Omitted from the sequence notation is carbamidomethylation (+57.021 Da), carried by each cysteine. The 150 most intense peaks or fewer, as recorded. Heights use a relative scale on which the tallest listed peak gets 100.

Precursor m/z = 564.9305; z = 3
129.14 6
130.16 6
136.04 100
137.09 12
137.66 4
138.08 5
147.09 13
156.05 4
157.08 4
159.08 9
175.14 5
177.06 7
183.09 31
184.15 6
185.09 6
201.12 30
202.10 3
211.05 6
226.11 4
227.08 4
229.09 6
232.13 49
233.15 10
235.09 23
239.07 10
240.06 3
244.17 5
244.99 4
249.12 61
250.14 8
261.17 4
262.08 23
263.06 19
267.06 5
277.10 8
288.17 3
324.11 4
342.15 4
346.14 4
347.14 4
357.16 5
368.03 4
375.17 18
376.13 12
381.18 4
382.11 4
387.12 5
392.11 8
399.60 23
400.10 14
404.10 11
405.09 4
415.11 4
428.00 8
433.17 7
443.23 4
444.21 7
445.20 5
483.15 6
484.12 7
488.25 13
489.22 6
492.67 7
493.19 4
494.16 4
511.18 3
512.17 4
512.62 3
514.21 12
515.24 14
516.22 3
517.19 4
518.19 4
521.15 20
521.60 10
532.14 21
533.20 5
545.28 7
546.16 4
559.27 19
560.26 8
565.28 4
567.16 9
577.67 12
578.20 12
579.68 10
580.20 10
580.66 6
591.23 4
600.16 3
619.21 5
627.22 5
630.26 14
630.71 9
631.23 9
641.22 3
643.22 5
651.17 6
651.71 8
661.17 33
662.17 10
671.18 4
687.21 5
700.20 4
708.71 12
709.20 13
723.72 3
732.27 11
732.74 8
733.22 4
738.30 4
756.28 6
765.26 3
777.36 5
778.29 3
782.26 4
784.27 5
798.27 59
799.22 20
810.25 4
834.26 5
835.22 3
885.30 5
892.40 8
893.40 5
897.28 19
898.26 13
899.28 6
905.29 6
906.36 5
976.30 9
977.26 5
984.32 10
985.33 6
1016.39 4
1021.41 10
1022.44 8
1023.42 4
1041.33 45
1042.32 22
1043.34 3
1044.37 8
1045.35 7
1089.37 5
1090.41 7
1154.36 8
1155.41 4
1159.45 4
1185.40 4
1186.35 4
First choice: YLDFLGWHEQGDGR, 0.99
Calculated mass: 1691.7692 Da
Intensity explained: 39%
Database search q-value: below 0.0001
Source protein: Sulfite reductase [ferredoxin] (Tery_3544, Q10YP3)
Location: 359-372
Protein's organism: Trichodesmium erythraeum
Order not fixed by the main ion series: G13-R14
Assignments:
- imm(Y), 136.04
- imm(W), 159.08
- y(2), 232.13
- a(2), 249.12
- b(2), 277.10
- y(3), 347.14
- b(3), 392.11
- y(7) 2+, 399.60
- y(4), 404.10
- y(4) isotope, 405.09
- y(8) 2+, 492.67
- y(9) 2+, 521.60
- y(5), 532.14
- y(5) isotope, 533.20
- y(10) 2+, 577.67
- y(11) 2+, 651.17
- y(6), 661.17
- y(6) isotope, 662.17
- y(12) 2+, 708.71
- y(13) 2+, 765.26
- y(7), 798.27
- y(7) isotope, 799.22
- y(8), 984.32
- y(8) isotope, 985.33
- y(9), 1041.33
- y(9) isotope, 1042.32
- y(10), 1154.36
- y(10) isotope, 1155.41

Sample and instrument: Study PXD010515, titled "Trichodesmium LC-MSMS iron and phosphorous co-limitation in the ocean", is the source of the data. organism=Trichodesmium erythraeum IMS101. Sample details: strain: IMS101. Digestion enzyme: trypsin. What were the spectra measured on? Orbitrap Fusion. Fragments were measured at unit resolution, so match them within 0.5 m/z.